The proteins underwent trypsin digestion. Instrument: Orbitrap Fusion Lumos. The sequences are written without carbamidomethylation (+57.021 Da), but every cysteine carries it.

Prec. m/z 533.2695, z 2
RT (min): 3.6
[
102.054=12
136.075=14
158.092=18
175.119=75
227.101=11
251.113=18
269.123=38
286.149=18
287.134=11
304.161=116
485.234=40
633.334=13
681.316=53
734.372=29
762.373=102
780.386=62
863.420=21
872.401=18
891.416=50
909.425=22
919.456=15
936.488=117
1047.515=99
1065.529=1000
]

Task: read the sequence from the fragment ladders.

Given a precursor m/z of 533.2695 and a charge of 2+, the neutral mass equals 1064.524 Da.

y series (read from the C-terminus; start 19.018, water plus a proton):
y1 175.119: +156.101 = R
y2 304.161: +129.042 = E
y? 681.316: +377.155 = an open gap
y? 780.386: +99.070 = V
y? 936.488: +156.102 = R
From the last y ion up to MH+: 129.04 = E

b series | from N-terminus | start H+ (1.007):
b2 286.149: +285.142 = tentatively E + R, or V + W, order unknown
b? 633.334: +347.185 = an open gap
b? 762.373: +129.039 = E
b? 891.416: +129.043 = E
Subtracting water and the last b ion from MH+: 156.11 = R

Joining the ladders at b 633.334 and y 681.316: 248.11 = tentatively F + T, order unknown

What the steps support is ERV[248.11 Da]EER; they leave the rest open.

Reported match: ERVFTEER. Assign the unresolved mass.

FT accounts for the 248.11 gap (calc. 248.116).
Total: 1064.525 Da calculated, 1064.524 Da from the precursor.

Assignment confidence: 99%
Peak identities: 175.119 y1, 304.161 y2, 681.316 y5, 780.386 y6, 936.488 y7, 286.149 b2, 633.334 b5, 762.373 b6, 891.416 b7, 158.092 y1-NH3, 287.134 y2-NH3, 919.456 y7-NH3, 269.123 b2-NH3, 102.054 a1, 863.420 a7, 1065.529 precursor